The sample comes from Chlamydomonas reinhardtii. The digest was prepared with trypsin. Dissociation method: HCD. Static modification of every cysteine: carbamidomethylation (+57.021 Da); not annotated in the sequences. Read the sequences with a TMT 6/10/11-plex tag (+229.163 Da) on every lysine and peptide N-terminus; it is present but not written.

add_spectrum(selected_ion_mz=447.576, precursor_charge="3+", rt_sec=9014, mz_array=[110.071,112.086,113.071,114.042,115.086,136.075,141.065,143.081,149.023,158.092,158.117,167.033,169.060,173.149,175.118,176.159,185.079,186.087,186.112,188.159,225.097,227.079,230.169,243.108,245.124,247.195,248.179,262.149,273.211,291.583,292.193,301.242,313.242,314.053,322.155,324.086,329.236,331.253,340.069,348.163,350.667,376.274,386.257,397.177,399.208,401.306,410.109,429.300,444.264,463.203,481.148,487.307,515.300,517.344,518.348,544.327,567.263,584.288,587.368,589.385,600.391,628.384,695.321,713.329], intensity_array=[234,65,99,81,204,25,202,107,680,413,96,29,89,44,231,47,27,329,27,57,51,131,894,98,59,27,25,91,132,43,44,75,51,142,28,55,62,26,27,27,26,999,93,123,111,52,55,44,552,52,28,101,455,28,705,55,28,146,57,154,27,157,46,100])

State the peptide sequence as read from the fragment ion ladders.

Precursor: m/z 447.576; charge: 3+; neutral mass: 1339.706 Da.

y series, read from the C-terminus, starting from water plus a proton (19.018):
y1 175.118: +156.100 = R
y2 262.149: +87.031 = S
y3 399.208: +137.059 = H
y5 584.288: +185.080 = possibly A + N, or G + Q (order not shown)
y6 713.329: +129.041 = E
Gap from the last y ion to MH+: 627.38 = an unassigned stretch

For the b series, read from the N-terminus and start from a proton (1.007):
b1 329.236: +328.229 = V with the terminal +229.16
b2 444.264: +115.028 = D
b3 515.300: +71.036 = A
b4 628.384: +113.084 = L/I

Together the steps give VDALE[185.080 Da]HSR, with each open stretch written as its mass. Any L could be I.

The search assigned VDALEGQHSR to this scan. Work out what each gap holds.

185.080 = GQ (calculated 185.080)
The peptide's calculated mass is 1339.705 Da.

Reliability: 0.99
Marked peaks: 110.071 -> Imm-H | 112.086 -> Imm-R-NH3 | 158.092 -> y1-NH3 | 175.118 -> y1 | 230.169 -> cleaved tag | 245.124 -> y2-NH3 | 262.149 -> y2 | 301.242 -> a1 | 329.236 -> b1 | 348.163 -> y6-H2O 2+ | 399.208 -> y3 | 444.264 -> b2 | 487.307 -> a3 | 515.300 -> b3 | 567.263 -> y5-NH3 | 584.288 -> y5 | 600.391 -> a4 | 628.384 -> b4 | 695.321 -> y6-H2O | 713.329 -> y6